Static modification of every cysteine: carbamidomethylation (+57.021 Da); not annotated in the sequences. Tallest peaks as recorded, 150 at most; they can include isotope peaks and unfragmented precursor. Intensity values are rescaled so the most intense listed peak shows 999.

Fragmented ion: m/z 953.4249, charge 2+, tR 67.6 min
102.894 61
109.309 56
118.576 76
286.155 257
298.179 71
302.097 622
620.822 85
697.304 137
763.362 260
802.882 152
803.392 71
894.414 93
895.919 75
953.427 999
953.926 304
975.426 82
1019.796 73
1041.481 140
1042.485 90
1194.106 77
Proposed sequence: DGEPISEHFMGPPYSSR (0.90)
Formula: C83H120N22O28S
Calculated mass: 1904.8363 Da
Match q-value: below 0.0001
Measured neutral mass: 1904.835 Da
Identified fragments: 302.097 b3; 763.362 y7; 802.882 y14^2; 894.414 y8; 895.919 y16^2; 953.427 precursor^2; 953.926 precursor^2+i; 1041.481 y9; 1042.485 y9+i

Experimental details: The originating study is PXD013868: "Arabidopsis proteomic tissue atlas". The sample under study is from Arabidopsis thaliana. Experimental condition: strain: Columbia-0; genotype: wild type. The digesting enzyme was trypsin. The spectra come from Q Exactive HF, and fragmentation was by HCD.